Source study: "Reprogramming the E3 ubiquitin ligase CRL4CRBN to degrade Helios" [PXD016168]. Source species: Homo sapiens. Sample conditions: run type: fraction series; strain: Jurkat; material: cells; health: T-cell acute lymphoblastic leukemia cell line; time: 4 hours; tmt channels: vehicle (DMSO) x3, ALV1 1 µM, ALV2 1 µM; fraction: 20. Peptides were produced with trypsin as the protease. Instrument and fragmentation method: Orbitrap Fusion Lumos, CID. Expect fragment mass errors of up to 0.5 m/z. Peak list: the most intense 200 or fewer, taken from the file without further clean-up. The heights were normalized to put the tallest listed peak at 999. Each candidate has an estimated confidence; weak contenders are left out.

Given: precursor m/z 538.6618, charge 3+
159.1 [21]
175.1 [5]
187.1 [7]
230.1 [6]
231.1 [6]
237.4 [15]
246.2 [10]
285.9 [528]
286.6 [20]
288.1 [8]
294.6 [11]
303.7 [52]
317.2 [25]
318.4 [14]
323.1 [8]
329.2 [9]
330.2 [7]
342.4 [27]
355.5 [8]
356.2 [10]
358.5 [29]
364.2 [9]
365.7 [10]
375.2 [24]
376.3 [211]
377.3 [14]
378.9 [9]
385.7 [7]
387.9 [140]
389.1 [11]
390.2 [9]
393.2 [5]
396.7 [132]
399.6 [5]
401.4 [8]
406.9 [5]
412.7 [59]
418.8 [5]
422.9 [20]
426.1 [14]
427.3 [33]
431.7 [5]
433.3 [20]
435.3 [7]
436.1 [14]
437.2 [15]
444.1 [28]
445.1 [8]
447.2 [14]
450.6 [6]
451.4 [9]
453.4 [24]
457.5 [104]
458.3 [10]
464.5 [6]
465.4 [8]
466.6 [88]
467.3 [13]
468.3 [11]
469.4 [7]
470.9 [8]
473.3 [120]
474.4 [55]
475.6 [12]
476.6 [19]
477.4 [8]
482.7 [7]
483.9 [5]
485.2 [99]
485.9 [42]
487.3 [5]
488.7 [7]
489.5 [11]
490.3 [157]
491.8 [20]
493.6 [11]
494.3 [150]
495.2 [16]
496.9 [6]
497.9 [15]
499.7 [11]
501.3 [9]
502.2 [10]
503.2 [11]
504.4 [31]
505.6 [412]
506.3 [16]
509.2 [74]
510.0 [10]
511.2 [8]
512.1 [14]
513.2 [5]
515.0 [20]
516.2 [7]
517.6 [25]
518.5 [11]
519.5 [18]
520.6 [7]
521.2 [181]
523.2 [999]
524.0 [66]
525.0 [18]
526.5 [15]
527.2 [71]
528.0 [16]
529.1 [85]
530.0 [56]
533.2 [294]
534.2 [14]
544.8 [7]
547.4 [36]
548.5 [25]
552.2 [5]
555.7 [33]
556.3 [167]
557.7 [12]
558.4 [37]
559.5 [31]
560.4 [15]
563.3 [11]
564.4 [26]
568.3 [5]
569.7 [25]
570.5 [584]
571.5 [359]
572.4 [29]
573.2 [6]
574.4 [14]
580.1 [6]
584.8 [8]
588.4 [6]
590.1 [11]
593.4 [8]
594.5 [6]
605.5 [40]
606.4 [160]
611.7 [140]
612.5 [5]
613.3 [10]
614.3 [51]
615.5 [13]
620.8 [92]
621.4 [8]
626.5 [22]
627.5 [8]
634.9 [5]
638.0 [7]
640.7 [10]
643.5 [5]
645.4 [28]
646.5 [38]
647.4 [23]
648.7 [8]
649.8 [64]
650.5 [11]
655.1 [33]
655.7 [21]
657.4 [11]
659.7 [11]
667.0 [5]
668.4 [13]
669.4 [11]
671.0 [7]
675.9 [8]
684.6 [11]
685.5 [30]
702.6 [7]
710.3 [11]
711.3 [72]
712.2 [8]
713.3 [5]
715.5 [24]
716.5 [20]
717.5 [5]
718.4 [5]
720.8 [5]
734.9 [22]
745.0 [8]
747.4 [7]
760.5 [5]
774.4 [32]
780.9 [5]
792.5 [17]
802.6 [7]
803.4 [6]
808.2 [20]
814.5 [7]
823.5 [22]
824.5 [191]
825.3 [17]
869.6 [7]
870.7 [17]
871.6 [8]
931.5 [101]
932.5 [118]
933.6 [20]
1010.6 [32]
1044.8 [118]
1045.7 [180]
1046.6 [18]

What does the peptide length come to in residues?
Length: 10 residues.

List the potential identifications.
* (+229.16)-LC(+57.02)LVSEIPPK(+229.16), probability 99%

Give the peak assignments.
523.2 b7++, 570.5 y3, 285.9 y3++, 376.3 y1, 556.3 y8++, 473.3 y2, 1044.8 b7, 457.5 b6-H2O++, 931.5 b6, 485.2 b2-H2O, 466.6 b6++, 715.5 b4, 377.3 y1 isotope

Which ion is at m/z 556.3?
The ion y8++ gives the peak at m/z 556.3; it corresponds to the last 8 residues (LVSEIPPK), charge 2+.

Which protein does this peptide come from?
Cytokine receptor common subunit gamma (IL2RG, P31785), residues 329 to 338.

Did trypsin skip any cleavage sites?
The peptide contains none.